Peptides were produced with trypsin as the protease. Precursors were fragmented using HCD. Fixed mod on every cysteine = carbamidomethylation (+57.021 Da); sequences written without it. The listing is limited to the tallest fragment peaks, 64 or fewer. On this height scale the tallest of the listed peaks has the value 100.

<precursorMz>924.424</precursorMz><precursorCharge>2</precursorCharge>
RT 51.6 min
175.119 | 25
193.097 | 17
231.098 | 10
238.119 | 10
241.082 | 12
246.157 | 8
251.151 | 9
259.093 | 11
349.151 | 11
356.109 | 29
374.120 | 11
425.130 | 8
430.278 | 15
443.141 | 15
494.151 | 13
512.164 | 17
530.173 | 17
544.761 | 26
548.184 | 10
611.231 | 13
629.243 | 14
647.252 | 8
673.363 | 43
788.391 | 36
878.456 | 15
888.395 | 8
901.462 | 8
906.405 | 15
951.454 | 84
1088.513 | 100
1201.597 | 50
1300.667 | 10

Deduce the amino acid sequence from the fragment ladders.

Neutral mass 1846.833 Da (precursor m/z 924.424, 2+).

y series read C-terminus first; origin at water plus a proton (19.018):
y1 175.119: +156.101 = R
y2 246.157: +71.038 = A
y4 430.278: +184.121 = a gap, perhaps A + L/I
y6 673.363: +243.085 = a gap, perhaps D + Q, or E + N, or G + W
y7 788.391: +115.028 = D
y8 951.454: +163.063 = Y
y9 1088.513: +137.059 = H
y10 1201.597: +113.084 = L/I
y11 1300.667: +99.070 = V
Subtract the last y ion from the whole peptide (MH+): 547.17 = a gap, left open

Here is the b series, read from the N-terminus and starting from a proton (1.007):
b2 259.093: +258.086 = a mass that would fit E + E
b3 374.120: +115.027 = D
b5 548.184: +174.064 = a mass that would fit S + S
b6 647.252: +99.068 = V

Reading, N- to C-terminus: (258.086 Da)D(174.064 Da)VLHYD(243.085 Da)(184.121 Da)AR (unresolved stretches are given as masses). Mass does not tell L from I, so L stands for either.

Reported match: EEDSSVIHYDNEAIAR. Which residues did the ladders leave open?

The gap of 258.086 is EE, calculated 258.085.
The gap of 174.064 is SS, calculated 174.064.
The gap of 243.085 is NE, calculated 243.086.
The gap of 184.121 is AI, calculated 184.121.
Its calculated mass is 1846.833 Da, and the precursor gives 1846.833.

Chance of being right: 0.99
Labelled peaks:
* 175.119 = y1
* 246.157 = y2
* 430.278 = y4
* 673.363 = y6
* 788.391 = y7
* 951.454 = y8
* 1088.513 = y9
* 544.761 = y9++
* 1201.597 = y10
* 1300.667 = y11
* 259.093 = b2
* 374.120 = b3
* 548.184 = b5
* 647.252 = b6
* 241.082 = b2-H2O
* 356.109 = b3-H2O
* 443.141 = b4-H2O
* 530.173 = b5-H2O
* 629.243 = b6-H2O
* 231.098 = a2
* 251.151 = internal IH